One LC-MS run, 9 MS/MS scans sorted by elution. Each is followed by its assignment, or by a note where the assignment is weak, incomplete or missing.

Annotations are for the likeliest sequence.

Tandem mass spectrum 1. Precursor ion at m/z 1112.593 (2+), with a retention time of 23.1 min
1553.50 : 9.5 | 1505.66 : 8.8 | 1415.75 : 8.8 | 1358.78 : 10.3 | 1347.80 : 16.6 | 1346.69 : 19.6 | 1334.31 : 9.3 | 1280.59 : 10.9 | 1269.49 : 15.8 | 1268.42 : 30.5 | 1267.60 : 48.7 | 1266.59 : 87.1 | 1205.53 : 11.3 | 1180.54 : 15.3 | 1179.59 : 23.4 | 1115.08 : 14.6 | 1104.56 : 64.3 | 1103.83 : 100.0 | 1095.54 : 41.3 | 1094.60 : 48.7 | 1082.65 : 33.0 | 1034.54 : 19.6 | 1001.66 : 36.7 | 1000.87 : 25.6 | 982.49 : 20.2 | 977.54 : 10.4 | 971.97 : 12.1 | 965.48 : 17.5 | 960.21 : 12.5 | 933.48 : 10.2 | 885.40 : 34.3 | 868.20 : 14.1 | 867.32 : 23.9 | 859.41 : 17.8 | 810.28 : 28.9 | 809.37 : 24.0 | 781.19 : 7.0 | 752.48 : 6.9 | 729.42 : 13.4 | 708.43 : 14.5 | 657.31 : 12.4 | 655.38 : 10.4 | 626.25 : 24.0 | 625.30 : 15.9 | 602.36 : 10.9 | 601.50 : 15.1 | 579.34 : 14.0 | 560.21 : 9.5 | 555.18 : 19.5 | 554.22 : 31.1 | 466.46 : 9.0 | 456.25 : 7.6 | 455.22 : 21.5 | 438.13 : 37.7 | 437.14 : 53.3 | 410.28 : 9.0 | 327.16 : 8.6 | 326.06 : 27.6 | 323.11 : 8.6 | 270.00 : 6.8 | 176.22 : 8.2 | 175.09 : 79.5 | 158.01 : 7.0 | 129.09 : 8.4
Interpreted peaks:
mz,ion
175.09,y1 +R
579.34,y4 +IYQ
708.43,y5 +E
1415.75,y11
885.40,y14^2+ +PKE
270.00,b3 +IGV
455.22,b5 +NA
809.37,b8 +PKE
1094.60,b11 +VSV
158.01,y1-NH3
437.14,b5-H2O
977.54,b10-H2O
781.19,a8
1103.83,precursor-H2O^2+
1104.56,precursor-NH3^2+
456.25,b5 M+1
1095.54,b11 M+1
Possible peptides:
#1 IGVNAPKEVSVHREEIYQR	0.90

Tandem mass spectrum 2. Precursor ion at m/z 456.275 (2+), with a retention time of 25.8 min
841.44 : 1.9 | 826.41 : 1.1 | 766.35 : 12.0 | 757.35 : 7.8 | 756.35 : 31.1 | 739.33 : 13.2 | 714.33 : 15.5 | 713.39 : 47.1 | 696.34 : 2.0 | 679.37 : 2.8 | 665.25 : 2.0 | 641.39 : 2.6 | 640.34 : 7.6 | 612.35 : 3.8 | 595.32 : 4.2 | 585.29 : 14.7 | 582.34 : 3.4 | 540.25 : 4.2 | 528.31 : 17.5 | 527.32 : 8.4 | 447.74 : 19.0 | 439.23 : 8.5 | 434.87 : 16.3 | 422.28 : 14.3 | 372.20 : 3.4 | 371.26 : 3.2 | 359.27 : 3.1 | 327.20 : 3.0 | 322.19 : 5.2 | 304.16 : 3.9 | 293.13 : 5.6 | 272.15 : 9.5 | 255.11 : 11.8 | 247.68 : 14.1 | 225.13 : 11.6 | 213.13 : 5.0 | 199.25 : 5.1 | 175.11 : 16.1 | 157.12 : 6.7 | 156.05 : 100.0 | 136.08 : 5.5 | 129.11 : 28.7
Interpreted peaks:
mz,ion
175.11,y1 +R
371.26,y3 +VP
527.32,y4 +R
129.11,a2
612.35,a6
255.11,y2-NH3 or b3-NH3
272.15,b3 or y2
Possible peptides:
#1 VGDLRVPR	0.98

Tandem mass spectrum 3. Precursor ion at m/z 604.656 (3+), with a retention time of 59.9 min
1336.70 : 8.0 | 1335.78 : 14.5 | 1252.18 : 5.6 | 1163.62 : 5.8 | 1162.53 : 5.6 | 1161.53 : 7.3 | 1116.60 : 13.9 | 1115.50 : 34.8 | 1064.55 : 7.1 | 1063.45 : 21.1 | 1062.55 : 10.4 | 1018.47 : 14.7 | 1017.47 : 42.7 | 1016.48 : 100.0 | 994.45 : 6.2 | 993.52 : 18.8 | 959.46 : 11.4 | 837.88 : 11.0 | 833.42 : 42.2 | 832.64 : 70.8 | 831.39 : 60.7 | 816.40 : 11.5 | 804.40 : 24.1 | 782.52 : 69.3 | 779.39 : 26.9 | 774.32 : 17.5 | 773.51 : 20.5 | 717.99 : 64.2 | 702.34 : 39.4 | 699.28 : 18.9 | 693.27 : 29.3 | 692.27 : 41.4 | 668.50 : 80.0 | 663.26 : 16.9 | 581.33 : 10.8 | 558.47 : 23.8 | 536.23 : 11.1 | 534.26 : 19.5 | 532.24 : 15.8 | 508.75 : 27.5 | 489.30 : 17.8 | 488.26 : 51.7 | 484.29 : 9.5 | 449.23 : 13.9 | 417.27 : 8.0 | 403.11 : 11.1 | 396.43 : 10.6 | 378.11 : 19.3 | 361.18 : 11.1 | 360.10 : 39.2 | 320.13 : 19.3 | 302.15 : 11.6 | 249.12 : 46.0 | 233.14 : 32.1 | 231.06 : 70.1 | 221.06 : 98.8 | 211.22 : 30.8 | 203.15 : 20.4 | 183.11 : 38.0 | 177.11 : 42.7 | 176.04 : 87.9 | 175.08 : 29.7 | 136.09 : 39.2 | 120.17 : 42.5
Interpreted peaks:
mz,ion
175.08,y1 +R
488.26,y4 +SII
302.15,y5^2+ +D
702.34,y6 +V
831.39,y7 +E
959.46,y8 +K
1016.48,y9 +G
508.75,y9^2+
1115.50,y10 +V
558.47,y10^2+
1335.78,y12 +GY
668.50,y12^2+
717.99,y13^2+ +V
782.52,y14^2+ +E
832.64,y15^2+ +T
249.12,b2 +FT
378.11,b3 +E
534.26,b5 +VG
663.26,b12^2+
773.51,y14-H2O^2+
231.06,b2-H2O
360.10,b3-H2O
221.06,a2
449.23,a4
120.17,imm(F)
136.09,imm(Y)
361.18,b3-H2O M+1
489.30,y4 M+1
1017.47,y9 M+1
1116.60,y10 M+1
1336.70,y12 M+1
Possible peptides:
#1 FTEVGYVGKEVDSIIR	0.99

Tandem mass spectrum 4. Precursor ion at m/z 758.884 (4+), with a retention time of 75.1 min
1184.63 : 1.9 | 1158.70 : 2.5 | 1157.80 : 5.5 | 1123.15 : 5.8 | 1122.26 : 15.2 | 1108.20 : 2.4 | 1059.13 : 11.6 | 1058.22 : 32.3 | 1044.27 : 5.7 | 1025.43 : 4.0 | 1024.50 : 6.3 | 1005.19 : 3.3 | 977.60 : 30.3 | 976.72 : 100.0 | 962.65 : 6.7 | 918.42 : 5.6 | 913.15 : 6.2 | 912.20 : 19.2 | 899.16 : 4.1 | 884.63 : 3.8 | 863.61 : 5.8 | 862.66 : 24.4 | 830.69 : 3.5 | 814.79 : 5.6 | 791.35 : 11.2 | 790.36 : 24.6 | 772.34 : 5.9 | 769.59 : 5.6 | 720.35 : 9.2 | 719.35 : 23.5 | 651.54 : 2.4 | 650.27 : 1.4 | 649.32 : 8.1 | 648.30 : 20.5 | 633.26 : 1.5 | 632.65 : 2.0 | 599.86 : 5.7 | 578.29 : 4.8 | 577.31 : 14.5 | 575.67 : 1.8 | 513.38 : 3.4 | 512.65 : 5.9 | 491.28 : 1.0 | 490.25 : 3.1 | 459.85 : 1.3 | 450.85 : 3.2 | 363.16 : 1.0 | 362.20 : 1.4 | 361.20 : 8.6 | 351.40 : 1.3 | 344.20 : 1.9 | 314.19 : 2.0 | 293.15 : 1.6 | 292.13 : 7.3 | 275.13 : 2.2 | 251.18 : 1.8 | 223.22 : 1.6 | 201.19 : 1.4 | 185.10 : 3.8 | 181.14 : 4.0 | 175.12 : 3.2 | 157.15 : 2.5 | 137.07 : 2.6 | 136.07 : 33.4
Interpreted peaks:
mz,ion
175.12,y1 +R
361.20,y2 +W
181.14,y2^2+
490.25,y3 +E
577.31,y4 +S
648.30,y5 +A
719.35,y6 +A
790.36,y7 +A
918.42,y8 +Q
185.10,b2 +LA
314.19,b3 +E
769.59,b14^2+
862.66,b16^2+ +AD
912.20,b17^2+ +V
976.72,b18^2+ +E
1058.22,b19^2+ +Y
1122.26,b20^2+ +Q
1157.80,b21^2+ +A
772.34,y7-H2O
136.07,imm(Y)
362.20,y2 M+1
491.28,y3 M+1
578.29,y4 M+1
649.32,y5 M+1
720.35,y6 M+1
791.35,y7 M+1
Possible peptides:
#1 LAELGGERLLDRVDADVEYQAAASEWR	0.99

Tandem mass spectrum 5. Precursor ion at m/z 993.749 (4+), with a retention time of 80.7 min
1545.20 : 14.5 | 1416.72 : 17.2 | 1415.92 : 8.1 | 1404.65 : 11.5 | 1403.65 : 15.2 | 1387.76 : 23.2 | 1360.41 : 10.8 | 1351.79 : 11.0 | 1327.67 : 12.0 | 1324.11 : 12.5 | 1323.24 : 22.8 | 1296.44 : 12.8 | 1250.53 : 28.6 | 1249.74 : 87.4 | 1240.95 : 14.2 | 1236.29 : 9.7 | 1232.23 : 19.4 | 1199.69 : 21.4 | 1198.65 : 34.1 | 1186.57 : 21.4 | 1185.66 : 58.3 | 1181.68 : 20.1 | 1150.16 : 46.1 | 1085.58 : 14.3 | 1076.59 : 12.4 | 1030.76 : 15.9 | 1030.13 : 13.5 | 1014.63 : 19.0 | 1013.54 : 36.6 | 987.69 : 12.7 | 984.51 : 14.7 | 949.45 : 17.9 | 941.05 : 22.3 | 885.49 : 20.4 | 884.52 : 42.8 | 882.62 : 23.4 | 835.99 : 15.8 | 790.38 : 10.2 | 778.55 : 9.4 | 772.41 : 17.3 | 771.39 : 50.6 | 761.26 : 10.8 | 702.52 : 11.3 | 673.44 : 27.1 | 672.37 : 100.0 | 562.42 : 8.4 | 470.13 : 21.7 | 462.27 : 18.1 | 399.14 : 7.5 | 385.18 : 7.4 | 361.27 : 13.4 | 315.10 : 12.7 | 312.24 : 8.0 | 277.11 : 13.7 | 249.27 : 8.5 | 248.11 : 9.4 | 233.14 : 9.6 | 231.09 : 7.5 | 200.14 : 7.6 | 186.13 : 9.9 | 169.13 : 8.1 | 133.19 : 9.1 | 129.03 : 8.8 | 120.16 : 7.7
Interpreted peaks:
mz,ion
248.11,y2 +TK
361.27,y3 +L
462.27,y4 +T
672.37,y6 +PI
771.39,y7 +V
884.52,y8 +I
1013.54,y9 +E
1198.65,y11 +GQ
1327.67,y12 +E
835.99,b15^2+
941.05,b17^2+ +PL
984.51,b18^2+ +S
1085.58,b20^2+ +TT
1150.16,b21^2+ +E
1185.66,b22^2+ +A
1249.74,b23^2+ +Q
1323.24,b24^2+ +F
882.62,b24^3+
1387.76,b25^2+ +E
1545.20,b28^2+ +GQE
1030.13,b28^3+
129.03,y1-H2O
231.09,y2-NH3
1181.68,y11-NH3
385.18,b4-H2O
1076.59,b20-H2O^2+
120.16,imm(F)
673.44,y6 M+1
772.41,y7 M+1
885.49,y8 M+1
1014.63,y9 M+1
1199.69,y11 M+1
Possible peptides:
#1 ATTEPDGSRYIEVHNPLSTTEAQFEGQEIVPITLTK	0.99

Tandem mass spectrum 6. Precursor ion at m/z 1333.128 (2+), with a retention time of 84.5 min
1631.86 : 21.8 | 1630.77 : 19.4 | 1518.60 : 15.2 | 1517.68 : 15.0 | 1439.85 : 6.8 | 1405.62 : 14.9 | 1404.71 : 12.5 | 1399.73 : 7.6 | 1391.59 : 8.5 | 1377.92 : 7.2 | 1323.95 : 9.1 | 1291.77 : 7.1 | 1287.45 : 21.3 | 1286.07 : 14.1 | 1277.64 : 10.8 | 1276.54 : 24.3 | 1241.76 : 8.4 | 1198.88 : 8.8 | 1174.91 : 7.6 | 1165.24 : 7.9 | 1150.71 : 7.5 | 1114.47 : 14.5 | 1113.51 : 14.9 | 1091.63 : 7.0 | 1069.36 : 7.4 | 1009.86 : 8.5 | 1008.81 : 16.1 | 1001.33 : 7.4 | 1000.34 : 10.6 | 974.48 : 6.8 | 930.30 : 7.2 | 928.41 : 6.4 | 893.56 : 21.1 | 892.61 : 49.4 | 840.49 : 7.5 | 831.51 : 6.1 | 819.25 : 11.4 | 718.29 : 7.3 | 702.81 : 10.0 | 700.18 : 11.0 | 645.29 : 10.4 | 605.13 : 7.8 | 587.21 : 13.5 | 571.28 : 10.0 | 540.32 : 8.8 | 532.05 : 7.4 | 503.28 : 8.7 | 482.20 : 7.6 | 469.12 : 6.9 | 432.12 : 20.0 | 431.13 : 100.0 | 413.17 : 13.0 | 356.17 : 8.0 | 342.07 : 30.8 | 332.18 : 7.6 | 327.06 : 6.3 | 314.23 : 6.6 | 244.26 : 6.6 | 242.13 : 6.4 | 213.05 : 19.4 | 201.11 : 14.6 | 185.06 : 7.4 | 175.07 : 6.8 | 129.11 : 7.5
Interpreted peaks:
mz,ion
431.13,y4
532.05,y5 +T
718.29,y7 +EG
819.25,y8 +T
540.32,b5
1000.34,b9
1113.51,b10 +L
1276.54,b11 +Y
1404.71,b12 +Q
702.81,b12^2+
1517.68,b13 +I
1630.77,b14 +I
974.48,b17^2+ +TDT
201.11,y2-H2O
413.17,y4-H2O
700.18,y7-H2O
242.13,a2
1323.95,precursor-H2O^2+
432.12,y4 M+1
1001.33,b9 M+1
1277.64,b11 M+1
1518.60,b13 M+1
1631.86,b14 M+1
Possible peptides:
#1 LRAAQSDEELYQIITDTEGTPDEA	0.90

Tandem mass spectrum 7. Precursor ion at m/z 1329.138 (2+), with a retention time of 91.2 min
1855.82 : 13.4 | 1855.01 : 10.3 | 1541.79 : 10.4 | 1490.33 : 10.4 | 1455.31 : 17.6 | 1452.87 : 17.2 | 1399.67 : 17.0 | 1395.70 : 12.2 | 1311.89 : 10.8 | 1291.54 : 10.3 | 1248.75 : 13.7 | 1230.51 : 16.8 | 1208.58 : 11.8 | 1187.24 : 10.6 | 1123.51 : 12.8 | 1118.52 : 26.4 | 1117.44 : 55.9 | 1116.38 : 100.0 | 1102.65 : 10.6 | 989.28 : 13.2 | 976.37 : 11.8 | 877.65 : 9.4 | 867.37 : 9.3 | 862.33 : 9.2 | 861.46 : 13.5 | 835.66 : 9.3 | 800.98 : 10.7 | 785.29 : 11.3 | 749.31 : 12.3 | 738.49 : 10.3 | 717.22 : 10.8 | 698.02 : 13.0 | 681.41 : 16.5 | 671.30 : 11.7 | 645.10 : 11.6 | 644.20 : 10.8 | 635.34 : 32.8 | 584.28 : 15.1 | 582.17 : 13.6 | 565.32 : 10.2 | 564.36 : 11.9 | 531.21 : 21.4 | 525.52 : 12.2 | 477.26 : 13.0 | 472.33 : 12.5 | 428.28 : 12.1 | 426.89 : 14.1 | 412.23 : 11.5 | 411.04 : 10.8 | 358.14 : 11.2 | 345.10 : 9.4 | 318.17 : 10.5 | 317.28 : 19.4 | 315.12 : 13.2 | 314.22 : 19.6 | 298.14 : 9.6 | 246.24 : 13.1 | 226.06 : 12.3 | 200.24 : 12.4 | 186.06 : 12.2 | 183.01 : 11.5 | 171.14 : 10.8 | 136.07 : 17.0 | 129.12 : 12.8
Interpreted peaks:
mz,ion
477.26,y4
564.36,y5 +S
635.34,y6 +A
861.46,y8 +LI
976.37,y9 +D
1123.51,y10 +F
1399.67,y12 +EF
1855.01,y16
358.14,b4
645.10,b7 +SVT
428.28,b5-NH3
785.29,b9-H2O
862.33,y8 M+1
1855.82,y16 M+1
Possible peptides:
#1 AAQSSVTASPQTEEFFDLIASSQSR	0.90

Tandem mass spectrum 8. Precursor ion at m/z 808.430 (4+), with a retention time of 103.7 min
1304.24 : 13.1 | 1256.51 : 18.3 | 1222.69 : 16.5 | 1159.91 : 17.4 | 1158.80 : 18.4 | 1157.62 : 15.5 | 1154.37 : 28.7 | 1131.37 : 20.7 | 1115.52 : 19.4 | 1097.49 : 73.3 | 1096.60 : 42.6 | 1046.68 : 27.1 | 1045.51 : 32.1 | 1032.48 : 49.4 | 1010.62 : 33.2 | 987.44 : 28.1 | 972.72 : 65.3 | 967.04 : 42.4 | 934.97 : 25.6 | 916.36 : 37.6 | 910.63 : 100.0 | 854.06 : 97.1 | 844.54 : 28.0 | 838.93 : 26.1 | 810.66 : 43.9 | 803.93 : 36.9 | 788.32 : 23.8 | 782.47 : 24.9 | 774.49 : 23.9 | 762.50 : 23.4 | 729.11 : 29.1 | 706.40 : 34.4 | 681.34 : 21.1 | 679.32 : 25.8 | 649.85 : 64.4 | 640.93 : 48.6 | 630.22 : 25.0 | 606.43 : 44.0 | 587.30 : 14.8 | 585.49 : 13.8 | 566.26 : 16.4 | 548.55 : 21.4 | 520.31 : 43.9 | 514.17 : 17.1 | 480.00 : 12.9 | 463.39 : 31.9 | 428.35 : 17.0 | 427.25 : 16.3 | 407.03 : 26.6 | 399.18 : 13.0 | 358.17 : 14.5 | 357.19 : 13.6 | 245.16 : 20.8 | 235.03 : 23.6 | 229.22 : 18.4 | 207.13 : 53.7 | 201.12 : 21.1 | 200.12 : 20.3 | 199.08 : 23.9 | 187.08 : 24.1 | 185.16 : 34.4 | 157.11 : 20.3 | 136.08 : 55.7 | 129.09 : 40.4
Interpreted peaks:
mz,ion
587.30,y9^2+
679.32,y11^2+ +IA
729.11,y12^2+ +V
810.66,y13^2+ +Y
854.06,y14^2+ +S
910.63,y15^2+ +L
967.04,y16^2+ +I
1010.62,y17^2+ +S
606.43,b10^2+
649.85,b11^2+ +S
706.40,b12^2+ +I
987.44,b25^3+
157.11,y1-H2O
235.03,b2-NH3
520.31,b8^2+ or b4-NH3
1096.60,b9 or y19^2+
803.93,precursor-H2O^4+
136.08,imm(Y)
Possible peptides:
#1 HNERLEFLGDSILSYVIANALYHRFPR	0.99

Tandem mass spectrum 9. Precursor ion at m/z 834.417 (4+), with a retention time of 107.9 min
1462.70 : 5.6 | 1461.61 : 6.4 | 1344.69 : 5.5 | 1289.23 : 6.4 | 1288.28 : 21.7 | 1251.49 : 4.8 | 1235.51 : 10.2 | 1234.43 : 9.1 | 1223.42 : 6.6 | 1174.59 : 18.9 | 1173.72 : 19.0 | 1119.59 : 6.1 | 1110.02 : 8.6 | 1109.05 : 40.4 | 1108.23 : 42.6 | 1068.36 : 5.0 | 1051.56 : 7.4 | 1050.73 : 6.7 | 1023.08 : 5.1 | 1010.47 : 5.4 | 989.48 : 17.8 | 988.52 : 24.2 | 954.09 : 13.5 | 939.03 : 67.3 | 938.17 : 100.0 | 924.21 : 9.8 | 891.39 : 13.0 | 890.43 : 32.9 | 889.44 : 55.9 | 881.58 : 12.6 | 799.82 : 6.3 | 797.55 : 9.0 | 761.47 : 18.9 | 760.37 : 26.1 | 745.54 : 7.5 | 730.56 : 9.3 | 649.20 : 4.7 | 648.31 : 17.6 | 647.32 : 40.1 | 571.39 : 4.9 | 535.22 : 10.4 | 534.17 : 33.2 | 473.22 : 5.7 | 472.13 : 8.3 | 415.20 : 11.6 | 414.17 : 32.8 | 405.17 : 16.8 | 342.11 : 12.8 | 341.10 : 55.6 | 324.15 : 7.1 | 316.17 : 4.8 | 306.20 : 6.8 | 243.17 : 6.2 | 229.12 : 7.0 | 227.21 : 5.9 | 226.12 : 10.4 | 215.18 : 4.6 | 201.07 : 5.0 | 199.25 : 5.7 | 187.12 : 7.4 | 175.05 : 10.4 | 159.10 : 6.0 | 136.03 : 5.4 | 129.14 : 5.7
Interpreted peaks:
mz,ion
175.05,y1 +R
306.20,y2 +M
405.17,y3 +V
534.17,y4 +E
647.32,y5 +I
324.15,y5^2+
760.37,y6 +L
889.44,y7 +E
988.52,y8 +V
1119.59,y9 +M
1234.43,y10 +D
730.56,y12^2+ +PQ
414.17,b3 +LYH
1010.47,b9
571.39,b10^2+ +M
797.55,b13^2+ +EWH
938.17,b16^2+ +API
1050.73,b18^2+ +PQ
1108.23,b19^2+ +D
1173.72,b20^2+ +M
881.58,b15^2+ or b8
136.03,imm(Y)
159.10,imm(W)
415.20,b3 M+1
535.22,y4 M+1
648.31,y5 M+1
890.43,y7 M+1
989.48,y8 M+1
Possible peptides:
#1 LYHPISGIEMEWHAPIPQDMVELIEVMR as its M+1 isotope	0.65
#2 LYHPISGIEMEWHAPIPEDMVELIEVMR	0.25

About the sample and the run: The sample was digested using trypsin. Setup: Orbitrap Fusion, HCD. Fragments were measured at unit resolution, so match them within 0.5 m/z.